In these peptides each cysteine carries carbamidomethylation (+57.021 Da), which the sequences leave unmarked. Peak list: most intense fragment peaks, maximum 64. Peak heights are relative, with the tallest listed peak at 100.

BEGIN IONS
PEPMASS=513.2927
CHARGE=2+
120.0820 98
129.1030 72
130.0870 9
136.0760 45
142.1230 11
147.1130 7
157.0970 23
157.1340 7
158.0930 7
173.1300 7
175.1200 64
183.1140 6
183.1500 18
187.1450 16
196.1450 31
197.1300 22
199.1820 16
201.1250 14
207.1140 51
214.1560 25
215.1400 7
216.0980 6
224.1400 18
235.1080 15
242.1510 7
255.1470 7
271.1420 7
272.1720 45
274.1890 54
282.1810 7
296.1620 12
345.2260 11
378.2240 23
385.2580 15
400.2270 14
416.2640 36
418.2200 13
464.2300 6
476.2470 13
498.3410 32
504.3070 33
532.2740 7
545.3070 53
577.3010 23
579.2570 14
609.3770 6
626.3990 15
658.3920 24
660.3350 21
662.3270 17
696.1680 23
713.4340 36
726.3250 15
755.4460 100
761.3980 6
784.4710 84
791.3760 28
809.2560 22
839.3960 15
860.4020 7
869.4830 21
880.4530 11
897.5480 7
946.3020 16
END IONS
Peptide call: GVNPLEAAVR
Assignment confidence: almost certain, 99%
PTMs: none
Intensity explained: 33%
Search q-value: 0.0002
Peak annotations: 175.1200 y1, 274.1890 y2, 345.2260 y3, 416.2640 y4, 545.3070 y5, 658.3920 y6, 755.4460 y7, 378.2240 y7^2+, 869.4830 y8, 157.0970 b2, 271.1420 b3, 158.0930 y1-NH3, 129.1030 a2, 242.1510 AAV internal

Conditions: The sample was prepared from Arabidopsis thaliana. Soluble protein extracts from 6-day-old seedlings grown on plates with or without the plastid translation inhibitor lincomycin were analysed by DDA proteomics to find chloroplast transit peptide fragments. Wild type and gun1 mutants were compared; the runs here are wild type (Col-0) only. Conditions of this sample: strain: Col-0; genotype: wild type; material: seedlings (cotyledons); treatment: none (no lincomycin); time: 6 days after sowing; extract: soluble protein fraction. Protein cleavage by trypsin. The spectra were recorded on Q Exactive.